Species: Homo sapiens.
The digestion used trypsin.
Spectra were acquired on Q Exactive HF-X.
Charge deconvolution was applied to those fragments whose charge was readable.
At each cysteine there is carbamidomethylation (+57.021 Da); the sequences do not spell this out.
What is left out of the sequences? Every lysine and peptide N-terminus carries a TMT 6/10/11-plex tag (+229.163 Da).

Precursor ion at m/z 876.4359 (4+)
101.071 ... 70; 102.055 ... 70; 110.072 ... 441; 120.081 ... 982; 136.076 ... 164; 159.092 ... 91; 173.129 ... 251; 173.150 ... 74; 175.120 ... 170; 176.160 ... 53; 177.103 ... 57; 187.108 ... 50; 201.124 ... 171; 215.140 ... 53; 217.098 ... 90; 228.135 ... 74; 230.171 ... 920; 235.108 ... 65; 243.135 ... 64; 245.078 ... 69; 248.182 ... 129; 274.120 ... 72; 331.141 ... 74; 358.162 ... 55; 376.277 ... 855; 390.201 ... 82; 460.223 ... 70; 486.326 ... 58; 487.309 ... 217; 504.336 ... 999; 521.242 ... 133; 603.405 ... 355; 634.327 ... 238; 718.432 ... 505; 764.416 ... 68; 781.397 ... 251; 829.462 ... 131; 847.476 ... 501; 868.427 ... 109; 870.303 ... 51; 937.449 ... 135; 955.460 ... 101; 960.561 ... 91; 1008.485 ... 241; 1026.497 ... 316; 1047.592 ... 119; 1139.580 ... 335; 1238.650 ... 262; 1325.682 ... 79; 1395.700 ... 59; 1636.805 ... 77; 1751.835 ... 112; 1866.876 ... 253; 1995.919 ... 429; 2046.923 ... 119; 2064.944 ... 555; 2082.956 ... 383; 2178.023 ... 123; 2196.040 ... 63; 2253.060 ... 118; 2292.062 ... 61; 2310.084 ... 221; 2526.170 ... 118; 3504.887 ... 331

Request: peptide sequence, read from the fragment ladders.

With m/z 876.4359 and charge 4+, the precursor has a neutral mass of 3501.714 Da.

y series | from C-terminus | start H2O + H+ (19.018):
y1 376.277: +357.259 = K(+229.16)
y2 504.336: +128.059 = Q
y3 603.405: +99.069 = V
y4 718.432: +115.027 = D
y5 847.476: +129.044 = E
y6 960.561: +113.085 = L/I
y7 1047.592: +87.031 = S
From the last y ion to the whole peptide (MH+): 2455.13 = an unassigned stretch

b ladder from the N-terminus, baseline proton = 1.007:
b1 390.201: +389.194 = C(+57.02) with the terminal +229.16
b2 521.242: +131.041 = M
b3 634.327: +113.085 = L/I
b4 781.397: +147.070 = F
b5 868.427: +87.030 = S
b6 955.460: +87.033 = S
b7 1026.497: +71.037 = A
b8 1139.580: +113.083 = L/I
b9 1238.650: +99.070 = V
b10 1325.682: +87.032 = S
b? 1636.805: +311.123 = an unassigned stretch
b? 1751.835: +115.030 = D

b 1751.835 plus y 1047.592 differs from the neutral mass plus two protons by 704.30 = an unassigned stretch

So far the sequence reads CMLFSSALVS{311.123}D{704.30}SLEDVQK, with masses in place of the unread parts. Leu and Ile weigh the same, so both are written L.

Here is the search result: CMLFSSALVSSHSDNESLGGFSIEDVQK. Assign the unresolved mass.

SHS weighs 311.123, for the gap of 311.123.
NESLGGF weighs 704.313, for the gap of 704.30.
The peptide's calculated mass is 3501.716 Da.

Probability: 99%
Marked peaks: [(101.07, "immonium Q"), (102.06, "immonium E"), (110.07, "immonium H"), (120.08, "immonium F"), (173.13, "internal SL-28"), (187.11, "internal VS"), (201.12, "internal SL"), (215.14, "internal IE-28"), (217.10, "internal FS-18"), (228.14, "internal VQ"), (230.17, "intact tag"), (235.11, "internal FS"), (243.14, "internal IE"), (245.08, "internal ED"), (358.16, "internal IED"), (376.28, "y1"), (390.20, "b1"), (486.33, "y2-18"), (487.31, "y2-17"), (504.34, "y2"), (521.24, "b2"), (603.41, "y3"), (634.33, "b3"), (718.43, "y4"), (781.40, "b4"), (829.46, "y5-18"), (847.48, "y5"), (868.43, "b5"), (937.45, "b6-18"), (955.46, "b6"), (960.56, "y6"), (1008.49, "b7-18"), (1026.50, "b7"), (1047.59, "y7"), (1139.58, "b8"), (1238.65, "b9"), (1325.68, "b10"), (1636.81, "b13"), (1751.84, "b14"), (2292.06, "b20-17"), (2526.17, "b22-17")]